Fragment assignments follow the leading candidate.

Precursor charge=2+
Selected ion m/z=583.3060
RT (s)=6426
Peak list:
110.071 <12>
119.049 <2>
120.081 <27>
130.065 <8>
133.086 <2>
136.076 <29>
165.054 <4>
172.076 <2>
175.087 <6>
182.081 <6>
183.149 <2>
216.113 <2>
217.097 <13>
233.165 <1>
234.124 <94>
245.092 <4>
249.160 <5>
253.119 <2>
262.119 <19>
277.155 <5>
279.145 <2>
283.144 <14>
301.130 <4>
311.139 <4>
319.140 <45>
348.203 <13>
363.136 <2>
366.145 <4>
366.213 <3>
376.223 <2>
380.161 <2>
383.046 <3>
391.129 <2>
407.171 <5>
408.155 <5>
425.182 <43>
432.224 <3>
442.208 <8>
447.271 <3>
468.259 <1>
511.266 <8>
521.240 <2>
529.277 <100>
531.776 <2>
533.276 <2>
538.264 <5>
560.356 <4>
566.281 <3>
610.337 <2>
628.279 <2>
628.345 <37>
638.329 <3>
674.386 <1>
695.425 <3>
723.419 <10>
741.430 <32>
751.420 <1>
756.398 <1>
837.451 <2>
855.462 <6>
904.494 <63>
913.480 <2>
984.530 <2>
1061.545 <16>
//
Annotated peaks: 182.081 (y1+), 319.140 (y2+), 432.224 (y3+), 529.277 (y4+), 628.345 (y5+), 741.430 (y6+), 904.494 (y7+), 262.119 (b2+), 425.182 (b3+), 538.264 (b4+), 984.530 (b8+), 301.130 (y2-H2O+), 511.266 (y4-H2O+), 245.092 (b2-NH3+), 407.171 (b3-H2O+), 408.155 (b3-NH3+), 521.240 (b4-NH3+), 234.124 (a2+), 249.160 (int. YL-CO), 277.155 (int. YL), 283.144 (int. FY-CO), 311.139 (int. FY), 348.203 (int. PLH), 376.223 (int. YLV), 447.271 (int. VPLH), 110.071 (imm H), 120.081 (imm F), 136.076 (imm Y)
Proposed sequence: NFYLVPLHY [99%]
Precursor error: +0.6 ppm | Bond coverage: 7 of 8 | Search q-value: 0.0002 | Organism: Homo sapiens | Order taken from the database: N1-F2

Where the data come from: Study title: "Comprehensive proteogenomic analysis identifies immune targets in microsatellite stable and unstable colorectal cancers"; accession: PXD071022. Source species: Homo sapiens. Experimental condition: material: primary tumor tissue (colon); clinical group: gastrointestinal stromal tumor; extract: HLA class I peptides (W6/32 immunoprecipitation). The spectra come from peptides that were not subjected to protease digestion. Instrument for these spectra: Orbitrap Ascend.